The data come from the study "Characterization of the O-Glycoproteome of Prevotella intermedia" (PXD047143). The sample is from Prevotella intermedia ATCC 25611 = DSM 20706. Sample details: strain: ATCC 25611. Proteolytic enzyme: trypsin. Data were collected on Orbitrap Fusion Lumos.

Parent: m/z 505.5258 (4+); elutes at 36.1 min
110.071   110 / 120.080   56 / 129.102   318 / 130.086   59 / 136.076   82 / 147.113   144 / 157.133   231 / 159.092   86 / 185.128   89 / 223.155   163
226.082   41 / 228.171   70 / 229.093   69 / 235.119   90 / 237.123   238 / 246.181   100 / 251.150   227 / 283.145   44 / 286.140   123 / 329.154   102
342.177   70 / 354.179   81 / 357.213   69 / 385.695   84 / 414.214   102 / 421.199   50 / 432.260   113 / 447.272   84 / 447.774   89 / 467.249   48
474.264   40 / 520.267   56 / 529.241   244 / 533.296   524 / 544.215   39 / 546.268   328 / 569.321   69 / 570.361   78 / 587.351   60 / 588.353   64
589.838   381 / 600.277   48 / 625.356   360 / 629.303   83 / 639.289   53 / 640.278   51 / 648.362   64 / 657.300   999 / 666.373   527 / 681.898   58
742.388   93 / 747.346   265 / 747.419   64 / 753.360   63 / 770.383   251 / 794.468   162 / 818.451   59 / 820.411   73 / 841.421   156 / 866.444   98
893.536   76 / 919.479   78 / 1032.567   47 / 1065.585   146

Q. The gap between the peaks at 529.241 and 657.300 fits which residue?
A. The interval measures 128.059 and matches glutamine (Q), residue mass 128.059.

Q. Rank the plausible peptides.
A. HIYDQLALGDVKPHWVK - almost certain, 99%

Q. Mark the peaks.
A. {"y1": 147.113, "y2": 246.181, "y3": 432.260, "y4": 569.321, "y5": 666.373, "y6": 794.468, "y7": 893.536, "y7^2": 447.272, "y9": 1065.585, "y9^2": 533.296, "y10^2": 589.838, "y11^2": 625.356, "y12^2": 681.898, "b2": 251.150, "b3": 414.214, "b4": 529.241, "b5": 657.300, "b5^2": 329.154, "b6": 770.383, "b6^2": 385.695, "b7": 841.421, "y1-18": 129.102, "y1-17": 130.086, "y2-18": 228.171, "b5-18": 639.289, "b5-17": 640.278, "b6-17": 753.360, "a2": 223.155, "a5": 629.303, "a6": 742.388, "internal LA-28": 157.133, "internal LA": 185.128, "internal PH": 235.119, "internal LGD": 286.140, "internal PHW": 421.199, "internal PHWV": 520.267, "imm H": 110.071, "imm Y": 136.076, "imm W": 159.092, "y7^2+i": 447.774}

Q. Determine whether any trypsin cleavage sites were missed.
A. No.